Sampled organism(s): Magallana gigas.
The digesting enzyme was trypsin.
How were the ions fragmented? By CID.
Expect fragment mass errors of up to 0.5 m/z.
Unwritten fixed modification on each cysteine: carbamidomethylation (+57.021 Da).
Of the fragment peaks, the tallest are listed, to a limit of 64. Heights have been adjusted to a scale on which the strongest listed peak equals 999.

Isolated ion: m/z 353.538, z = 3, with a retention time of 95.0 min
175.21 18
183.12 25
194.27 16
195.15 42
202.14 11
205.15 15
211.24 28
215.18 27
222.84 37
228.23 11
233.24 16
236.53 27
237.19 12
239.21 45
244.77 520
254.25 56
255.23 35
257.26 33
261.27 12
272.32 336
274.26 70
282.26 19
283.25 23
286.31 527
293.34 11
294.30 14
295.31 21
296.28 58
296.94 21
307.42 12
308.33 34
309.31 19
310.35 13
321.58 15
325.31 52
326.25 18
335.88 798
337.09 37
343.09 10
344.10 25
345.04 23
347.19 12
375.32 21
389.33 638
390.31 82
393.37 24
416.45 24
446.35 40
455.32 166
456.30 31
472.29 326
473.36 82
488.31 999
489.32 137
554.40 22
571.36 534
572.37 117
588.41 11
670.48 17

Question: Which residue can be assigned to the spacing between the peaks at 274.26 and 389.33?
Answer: The observed gap, 115.07, agrees with the residue mass of aspartate (D), 115.03.

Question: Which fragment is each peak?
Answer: 195.15 -> y3^2+, 244.77 -> y4^2+, 274.26 -> y2, 286.31 -> b5^2+, 335.88 -> b6^2+, 375.32 -> b3, 389.33 -> y3, 390.31 -> y3 M+1, 393.37 -> b7^2+, 416.45 -> y7^2+, 455.32 -> b4-NH3, 456.30 -> b4-NH3 M+1, 472.29 -> b4, 488.31 -> y4, 489.32 -> y4 M+1, 571.36 -> b5, 572.37 -> b5 M+1

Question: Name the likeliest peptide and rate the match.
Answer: LNFPVVDVR (0.99)

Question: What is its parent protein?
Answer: EF-hand domain-containing protein (A0A8W8IG65), residues 447 to 455; number of other genes with the same peptide: 4.

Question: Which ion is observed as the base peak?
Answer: The ion at m/z 488.31 is y4, corresponding to the last 4 residues (VDVR), charge 1+.